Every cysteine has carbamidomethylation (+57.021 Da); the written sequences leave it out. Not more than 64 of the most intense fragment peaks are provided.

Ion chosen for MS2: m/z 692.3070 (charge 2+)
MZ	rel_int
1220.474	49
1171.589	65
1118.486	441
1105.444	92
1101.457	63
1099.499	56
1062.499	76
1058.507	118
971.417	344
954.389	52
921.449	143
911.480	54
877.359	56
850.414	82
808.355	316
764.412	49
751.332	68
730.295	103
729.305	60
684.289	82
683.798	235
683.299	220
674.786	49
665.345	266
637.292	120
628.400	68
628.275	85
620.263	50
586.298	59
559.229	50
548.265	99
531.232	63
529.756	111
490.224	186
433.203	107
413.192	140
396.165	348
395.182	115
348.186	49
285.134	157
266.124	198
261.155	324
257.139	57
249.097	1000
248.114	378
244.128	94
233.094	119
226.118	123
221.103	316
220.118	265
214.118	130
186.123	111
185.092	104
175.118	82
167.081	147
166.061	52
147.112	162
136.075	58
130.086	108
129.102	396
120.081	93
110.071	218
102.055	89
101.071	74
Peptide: QHFYGNFGGDNK
Reliability: 99%
PTMs: none | Molecular formula: C62H82N18O19 | Bond coverage: 10 of 11 | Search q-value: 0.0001 | Source protein: Uncharacterized protein LOC116290231 (LOC116290231, A0A6P8HK77) | Neutral mass: 1382.599 Da | Order taken from the database: G9-D10
Labelled peaks: a1 (101.071), H immonium (110.071), F immonium (120.081), y1-H2O (129.102), y1-NH3 (130.086), Y immonium (136.075), y1 (147.112), y2-NH3 (244.128), b2-H2O (248.114), b2-NH3 (249.097), int. HF-CO (257.139), y2 (261.155), b2 (266.124), int. HF (285.134), b3-H2O (395.182), b3-NH3 (396.165), b3 (413.192), y4 (433.203), y5 (490.224), b4-NH3 (559.229), y6-NH3 (620.263), y11^2 (628.275), y6 (637.292), parent-H2O^2 (683.299), parent-NH3^2 (683.798), b6-H2O (729.305), b6-NH3 (730.295), y7 (751.332), y8 (808.355), b7-NH3 (877.359), y9-NH3 (954.389), y9 (971.417), y10-NH3 (1101.457), b10-H2O (1105.444), y10 (1118.486), b11-NH3 (1220.474)
Likely interfering peptide: NVLHASDSLETAK (2+, m/z 692.86): b2 (214.118), y8 (850.414), y9 (921.449), y10 (1058.507), y11 (1171.589)

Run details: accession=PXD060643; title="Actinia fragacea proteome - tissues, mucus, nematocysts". Organism: Actinia fragacea. Experimental condition: material: nematocysts; extract: SDT buffer protein extract, trypsin digest. Enzyme: trypsin. Source instrument: Q Exactive HF.